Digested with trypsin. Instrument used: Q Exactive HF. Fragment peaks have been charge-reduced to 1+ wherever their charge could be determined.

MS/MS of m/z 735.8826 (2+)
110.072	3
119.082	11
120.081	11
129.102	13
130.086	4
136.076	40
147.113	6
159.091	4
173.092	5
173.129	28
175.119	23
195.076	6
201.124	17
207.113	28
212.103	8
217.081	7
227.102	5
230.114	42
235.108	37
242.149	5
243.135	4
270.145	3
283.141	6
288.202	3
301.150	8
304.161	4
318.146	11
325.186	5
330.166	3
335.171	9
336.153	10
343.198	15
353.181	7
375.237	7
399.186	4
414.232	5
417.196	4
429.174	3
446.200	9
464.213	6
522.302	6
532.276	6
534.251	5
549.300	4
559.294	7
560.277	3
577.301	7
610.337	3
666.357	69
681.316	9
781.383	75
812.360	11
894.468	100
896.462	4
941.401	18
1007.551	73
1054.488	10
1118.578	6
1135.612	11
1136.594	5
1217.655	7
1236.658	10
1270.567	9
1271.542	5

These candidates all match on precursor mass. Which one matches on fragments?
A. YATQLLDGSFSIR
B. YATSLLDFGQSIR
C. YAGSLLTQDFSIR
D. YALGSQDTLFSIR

It is A, YATQLLDGSFSIR. Matched b and y ions by option: 14 for A, 7 for B, 6 for C and 6 for D.

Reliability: 99%
Labelled peaks:
  894.468 y(8)
  781.383 y(7)
  1007.551 y(9)
  666.357 y(6)
  230.114 TQ internal
  136.076 Y immonium
  235.108 b(2)
  207.113 a(2)
  173.129 SI-CO internal
  175.119 y(1)
  201.124 SI internal
  343.198 TQL internal
  1135.612 y(10)
  120.081 F immonium
  318.146 b(3)-H2O
  1236.658 y(11)
  336.153 b(3)
  446.200 b(4)-H2O
  301.150 ATQ internal
  212.103 TQ-H2O internal
  577.301 b(5)
  375.237 y(3)
  283.141 ATQ-H2O internal
  522.302 y(4)
  1118.578 y(10)-NH3
  464.213 b(4)
  242.149 QL internal
  325.186 TQL-H2O internal
  173.092 AT internal
  414.232 ATQL internal
  549.300 a(5)
  288.202 y(2)
  560.277 b(5)-NH3